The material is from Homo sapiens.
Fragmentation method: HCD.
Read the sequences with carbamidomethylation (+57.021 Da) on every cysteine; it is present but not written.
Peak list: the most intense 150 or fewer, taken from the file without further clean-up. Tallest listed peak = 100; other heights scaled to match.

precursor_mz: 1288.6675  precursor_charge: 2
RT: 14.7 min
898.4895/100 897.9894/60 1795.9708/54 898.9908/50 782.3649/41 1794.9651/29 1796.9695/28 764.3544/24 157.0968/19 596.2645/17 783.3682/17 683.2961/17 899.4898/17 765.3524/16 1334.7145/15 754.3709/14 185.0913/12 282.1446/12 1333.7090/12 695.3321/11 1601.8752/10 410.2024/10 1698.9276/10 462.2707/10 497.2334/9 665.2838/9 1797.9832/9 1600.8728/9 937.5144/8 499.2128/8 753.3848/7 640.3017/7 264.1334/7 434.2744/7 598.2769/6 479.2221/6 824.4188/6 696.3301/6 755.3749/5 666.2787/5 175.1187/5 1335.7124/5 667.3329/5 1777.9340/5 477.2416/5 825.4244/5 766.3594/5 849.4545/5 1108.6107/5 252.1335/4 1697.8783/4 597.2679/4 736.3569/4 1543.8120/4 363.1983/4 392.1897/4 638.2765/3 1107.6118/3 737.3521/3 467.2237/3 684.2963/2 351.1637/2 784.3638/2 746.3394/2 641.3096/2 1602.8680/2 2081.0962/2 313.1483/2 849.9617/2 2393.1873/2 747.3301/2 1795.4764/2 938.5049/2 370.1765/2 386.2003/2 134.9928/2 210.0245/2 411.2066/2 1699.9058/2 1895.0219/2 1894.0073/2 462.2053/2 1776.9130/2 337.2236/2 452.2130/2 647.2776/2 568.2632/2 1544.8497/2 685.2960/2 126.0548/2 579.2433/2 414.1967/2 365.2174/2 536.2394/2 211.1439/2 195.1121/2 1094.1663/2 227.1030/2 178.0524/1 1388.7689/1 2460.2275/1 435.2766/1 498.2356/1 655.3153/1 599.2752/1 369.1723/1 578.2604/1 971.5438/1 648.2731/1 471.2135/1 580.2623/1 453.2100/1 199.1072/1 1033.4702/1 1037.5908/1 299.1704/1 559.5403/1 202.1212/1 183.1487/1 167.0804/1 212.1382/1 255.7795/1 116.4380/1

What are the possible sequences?
SPPSQGEVPPGPLPEAVLALYNSTR
Probability: 0.99
Alternatives: none close

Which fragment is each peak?
898.4895 -> y17^2 isotope, 897.9894 -> y17^2, 1795.9708 -> y17 isotope, 898.9908 -> y17^2 2nd isotope, 782.3649 -> b8, 1794.9651 -> y17, 1796.9695 -> y17 2nd isotope, 764.3544 -> b8-18, 157.0968 -> a2, 596.2645 -> int. PPSQGE, 783.3682 -> b8 isotope, 683.2961 -> b7, 899.4898 -> y17^2 3rd isotope, 765.3524 -> b8-18 isotope, 1334.7145 -> y12 isotope, 754.3709 -> a8, 185.0913 -> b2, 282.1446 -> b3, 1333.7090 -> y12, 1601.8752 -> y15 isotope, 410.2024 -> int. PPSQ, 462.2707 -> int. PPGPL, 497.2334 -> b5, 665.2838 -> b7-18, 1797.9832 -> y17 3rd isotope, 1600.8728 -> y15, 937.5144 -> y8, 499.2128 -> int. PSQGE, 753.3848 -> y6, 640.3017 -> y5, 264.1334 -> b3-18, 598.2769 -> int. PSQGEV, 479.2221 -> b5-18, 824.4188 -> y7, 755.3749 -> a8 isotope, 666.2787 -> b7-17, 175.1187 -> y1, 1335.7124 -> y12 2nd isotope, 1777.9340 -> y17-17, 477.2416 -> y4, 825.4244 -> y7 isotope, 766.3594 -> b8-18 2nd isotope, 849.4545 -> y16^2, 252.1335 -> int. PPG, 597.2679 -> int. PPSQGE isotope, 736.3569 -> y6-17, 363.1983 -> y3, 1107.6118 -> y10, 467.2237 -> int. PPSQG, 684.2963 -> b7 isotope, 351.1637 -> b4-18, 641.3096 -> y5 isotope, 1602.8680 -> y15 2nd isotope, 313.1483 -> int. PSQ, 849.9617 -> y16^2 isotope, 938.5049 -> y18-18^2, 411.2066 -> int. PPSQ isotope, 685.2960 -> b7 2nd isotope, 414.1967 -> int. QGEV, 365.2174 -> int. PGPL, 536.2394 -> b6-18, 211.1439 -> int. PL, 195.1121 -> int. PP, 227.1030 -> int. PE, 498.2356 -> b5 isotope, 599.2752 -> int. PSQGEV isotope, 369.1723 -> b4, 199.1072 -> int. PE-28, 183.1487 -> int. PL-28, 167.0804 -> b2-18

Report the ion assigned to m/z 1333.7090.
Identity of m/z 1333.7090: y12 - the last 12 residues (PEAVLALYNSTR), charge 1+.

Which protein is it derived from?
Transforming growth factor beta-1 proprotein (TGFB1, P01137), residues 61 to 85.

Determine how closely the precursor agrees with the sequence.
The m/z calculates to 1288.6714, so the error is -3.0 ppm.